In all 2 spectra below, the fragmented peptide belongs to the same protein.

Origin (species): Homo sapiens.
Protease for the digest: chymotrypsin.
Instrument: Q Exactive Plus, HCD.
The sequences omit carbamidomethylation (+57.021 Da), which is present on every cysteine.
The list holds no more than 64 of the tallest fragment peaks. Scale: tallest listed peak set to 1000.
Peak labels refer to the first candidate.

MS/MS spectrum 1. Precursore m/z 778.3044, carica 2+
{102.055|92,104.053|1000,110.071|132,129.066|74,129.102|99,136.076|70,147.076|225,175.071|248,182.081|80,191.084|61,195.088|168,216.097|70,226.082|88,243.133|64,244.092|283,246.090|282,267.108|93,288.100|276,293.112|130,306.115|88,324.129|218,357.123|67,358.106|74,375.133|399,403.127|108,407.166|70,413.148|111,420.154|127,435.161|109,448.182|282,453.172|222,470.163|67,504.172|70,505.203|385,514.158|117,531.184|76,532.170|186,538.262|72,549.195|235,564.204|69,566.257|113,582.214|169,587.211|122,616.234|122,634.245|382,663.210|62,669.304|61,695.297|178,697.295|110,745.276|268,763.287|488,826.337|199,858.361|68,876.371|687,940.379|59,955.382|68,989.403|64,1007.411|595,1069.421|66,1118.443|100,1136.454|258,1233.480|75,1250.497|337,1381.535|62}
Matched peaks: 102.055 E immonium, 104.053 M immonium, 110.071 H immonium, 136.076 Y immonium, 147.076 a(2), 175.071 b(2), 182.081 y(1), 195.088 internal GH, 216.097 internal NE-CO, 226.082 internal NE-H2O, 243.133 internal LE, 244.092 internal NE, 246.090 internal MN, 267.108 internal HE, 288.100 b(3)-H2O, 293.112 y(2)-H2O, 306.115 b(3), 324.129 internal EGH, 357.123 internal MNE-H2O, 375.133 internal MNE, 403.127 b(4)-NH3, 420.154 b(4), 448.182 y(3), 453.172 internal EEGH, 505.203 y(4), 531.184 b(5)-H2O, 532.170 b(5)-NH3, 549.195 b(5), 616.234 y(5)-H2O, 634.245 y(5), 663.210 b(6)-NH3, 745.276 y(6)-H2O, 763.287 y(6), 858.361 y(7)-H2O, 876.371 y(7), 989.403 y(8)-H2O, 1007.411 y(8), 1118.443 y(9)-H2O, 1136.454 y(9), 1233.480 y(10)-NH3, 1250.497 y(10), 1381.535 y(11)
Hits:
1. SSMNEMLEEGHEY (99%)

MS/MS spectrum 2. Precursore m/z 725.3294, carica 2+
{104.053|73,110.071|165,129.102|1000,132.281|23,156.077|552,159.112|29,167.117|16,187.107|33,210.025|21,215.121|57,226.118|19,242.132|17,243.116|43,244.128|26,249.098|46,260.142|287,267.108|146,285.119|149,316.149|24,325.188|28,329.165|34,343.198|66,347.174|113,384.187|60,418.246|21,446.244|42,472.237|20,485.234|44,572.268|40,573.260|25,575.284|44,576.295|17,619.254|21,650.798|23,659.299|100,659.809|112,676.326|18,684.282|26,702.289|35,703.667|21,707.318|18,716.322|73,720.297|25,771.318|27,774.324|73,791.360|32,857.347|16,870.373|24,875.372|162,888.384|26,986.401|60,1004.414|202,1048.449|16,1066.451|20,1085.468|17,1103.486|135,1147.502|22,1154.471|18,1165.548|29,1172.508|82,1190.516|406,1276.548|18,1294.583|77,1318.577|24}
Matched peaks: 104.053 M immonium, 110.071 H immonium, 156.077 y(1), 159.112 internal SV-CO, 187.107 internal SV, 242.132 b(2)-H2O, 243.116 b(2)-NH3, 260.142 b(2), 267.108 y(2)-H2O, 285.119 y(2), 316.149 internal SVE, 329.165 b(3)-H2O, 347.174 b(3), 384.187 y(3), 418.246 a(4), 446.244 b(4), 485.234 y(4), 572.268 y(5), 575.284 b(5), 650.798 y(12)-H2O^2, 659.299 y(6), 659.809 y(12)^2, 716.322 precursor-H2O^2, 774.324 y(7), 791.360 b(7), 875.372 y(8), 986.401 y(9)-H2O, 1004.414 y(9), 1085.468 y(10)-H2O, 1103.486 y(10), 1165.548 b(11), 1172.508 y(11)-H2O, 1190.516 y(11), 1294.583 b(12)
Hits:
1. MKSVETDSSTVEH (99%)

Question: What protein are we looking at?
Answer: Cytoplasmic FMR1-interacting protein 2 (CYFIP2, Q96F07).

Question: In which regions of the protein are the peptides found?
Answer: SSMNEMLEEGHEY (67-79), MKSVETDSSTVEH (1250-1262).

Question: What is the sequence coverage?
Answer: Coverage = 26/1278 residues = 2%.